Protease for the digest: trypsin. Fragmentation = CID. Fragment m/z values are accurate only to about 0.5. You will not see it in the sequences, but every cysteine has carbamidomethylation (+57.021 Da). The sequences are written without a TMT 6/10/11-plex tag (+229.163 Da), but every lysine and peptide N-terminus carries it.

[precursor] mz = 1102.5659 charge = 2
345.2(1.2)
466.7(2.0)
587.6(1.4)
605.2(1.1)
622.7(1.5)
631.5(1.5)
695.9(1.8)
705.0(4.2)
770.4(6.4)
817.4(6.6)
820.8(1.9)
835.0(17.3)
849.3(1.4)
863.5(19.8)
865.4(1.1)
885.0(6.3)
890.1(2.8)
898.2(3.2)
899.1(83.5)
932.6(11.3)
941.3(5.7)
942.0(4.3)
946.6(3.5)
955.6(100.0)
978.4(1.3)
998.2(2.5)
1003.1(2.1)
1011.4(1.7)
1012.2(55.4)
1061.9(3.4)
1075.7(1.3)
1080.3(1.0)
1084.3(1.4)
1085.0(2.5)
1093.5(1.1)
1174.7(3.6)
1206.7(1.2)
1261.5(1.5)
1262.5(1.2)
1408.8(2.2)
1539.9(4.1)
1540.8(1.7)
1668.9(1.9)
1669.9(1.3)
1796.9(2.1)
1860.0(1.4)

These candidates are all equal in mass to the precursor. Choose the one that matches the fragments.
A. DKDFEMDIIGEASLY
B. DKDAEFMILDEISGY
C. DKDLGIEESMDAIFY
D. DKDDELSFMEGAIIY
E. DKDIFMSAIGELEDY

Candidate D, DKDDELSFMEGAIIY. b and y ions matched in the spectrum: 7 for A, 6 for B, 4 for C, 19 for D and 5 for E.

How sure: 99%
Marked peaks: 817.4 = b3 | 932.6 = b4 | 1174.7 = b6 | 1408.8 = b8 | 705.0 = b8++ | 1539.9 = b9 | 770.4 = b9++ | 1668.9 = b10 | 835.0 = b10++ | 863.5 = b11++ | 1796.9 = b12 | 899.1 = b12++ | 955.6 = b13++ | 1012.2 = b14++ | 946.6 = b13-H2O++ | 1003.1 = b14-H2O++ | 1540.8 = b9 isotope | 1669.9 = b10 isotope